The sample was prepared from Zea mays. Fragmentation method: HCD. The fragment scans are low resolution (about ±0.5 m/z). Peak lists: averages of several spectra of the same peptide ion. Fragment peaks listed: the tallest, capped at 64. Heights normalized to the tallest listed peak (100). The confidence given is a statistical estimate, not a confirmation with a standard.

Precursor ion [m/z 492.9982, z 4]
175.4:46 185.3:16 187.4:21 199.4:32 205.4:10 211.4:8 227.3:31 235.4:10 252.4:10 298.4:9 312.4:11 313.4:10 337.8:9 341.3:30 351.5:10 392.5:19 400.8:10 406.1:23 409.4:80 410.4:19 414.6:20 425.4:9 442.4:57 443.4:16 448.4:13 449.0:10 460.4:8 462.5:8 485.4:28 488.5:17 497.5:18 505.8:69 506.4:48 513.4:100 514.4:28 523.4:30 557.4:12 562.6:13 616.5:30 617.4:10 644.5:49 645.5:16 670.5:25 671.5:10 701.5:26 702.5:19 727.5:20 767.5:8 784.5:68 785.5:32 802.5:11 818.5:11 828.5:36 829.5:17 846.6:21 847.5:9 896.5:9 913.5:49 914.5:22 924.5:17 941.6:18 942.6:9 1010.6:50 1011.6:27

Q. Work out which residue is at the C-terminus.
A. It is arginine (R).

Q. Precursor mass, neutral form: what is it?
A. Neutral mass: 1967.964 Da; formula: (m/z − 1.00728) × 4.

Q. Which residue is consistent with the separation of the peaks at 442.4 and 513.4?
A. The gap equals 71.0 and corresponds to alanine (A), which has a residue mass of 71.0.

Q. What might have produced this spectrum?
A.
  RVGEAMTTLPENFNPHR (confidence 0.99)

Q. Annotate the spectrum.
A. y1 175.4; y3^2 205.4; y2 312.4; y3 409.4; y3+i 410.4; b4-NH3 425.4; b4 442.4; b4+i 443.4; a5 485.4; y8^2 505.8; b5 513.4; b5+i 514.4; y4 523.4; y9^2 562.6; a6 616.5; b6 644.5; b6+i 645.5; y5 670.5; y5+i 671.5; b7-H2O 727.5; y6-NH3 767.5; y6 784.5; y6+i 785.5; b8-H2O or y14^2 828.5; b8 846.6; b8+i 847.5; y7-NH3 896.5; y7 913.5; y7+i 914.5; y8 1010.6; y8+i 1011.6